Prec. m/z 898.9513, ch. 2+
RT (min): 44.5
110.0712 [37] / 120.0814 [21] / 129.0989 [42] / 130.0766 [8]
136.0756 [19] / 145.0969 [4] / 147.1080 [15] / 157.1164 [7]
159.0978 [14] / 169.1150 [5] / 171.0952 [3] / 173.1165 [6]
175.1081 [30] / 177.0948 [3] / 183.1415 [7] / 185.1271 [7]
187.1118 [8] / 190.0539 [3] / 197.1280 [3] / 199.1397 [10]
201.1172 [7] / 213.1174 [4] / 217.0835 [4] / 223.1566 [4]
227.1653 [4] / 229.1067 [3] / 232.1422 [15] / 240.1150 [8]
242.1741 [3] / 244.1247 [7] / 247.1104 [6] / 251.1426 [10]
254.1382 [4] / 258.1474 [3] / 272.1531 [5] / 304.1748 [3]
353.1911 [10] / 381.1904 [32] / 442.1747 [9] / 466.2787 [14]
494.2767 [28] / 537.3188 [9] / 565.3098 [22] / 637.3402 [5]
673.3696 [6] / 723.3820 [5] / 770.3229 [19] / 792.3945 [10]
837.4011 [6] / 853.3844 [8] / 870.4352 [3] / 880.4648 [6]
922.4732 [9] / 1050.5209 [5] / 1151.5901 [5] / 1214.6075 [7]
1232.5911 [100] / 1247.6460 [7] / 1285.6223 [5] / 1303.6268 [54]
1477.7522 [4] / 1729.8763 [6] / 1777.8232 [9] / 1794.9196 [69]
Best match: SGVHLAPGEFEVLNDGR
Chance of being right: 65%
Other contenders: -
Neutral mass: 1795.888 Da
Assigned peaks:
110.0712	immonium H
120.0814	immonium F
185.1271	internal-LA
232.1422	y2
244.1247	b3
381.1904	b4
466.2787	a5
494.2767	b5
537.3188	a6
565.3098	b6
673.3696	y6
1232.5911	y11
1285.6223	y12-H2O
1303.6268	y12

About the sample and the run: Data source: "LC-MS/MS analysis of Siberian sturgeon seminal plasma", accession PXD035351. The material is from Acipenser baerii. The sample: material: seminal plasma; treatment: LH-RH injection. Proteins were digested with trypsin. The mass spectrometer was Orbitrap Exploris 480.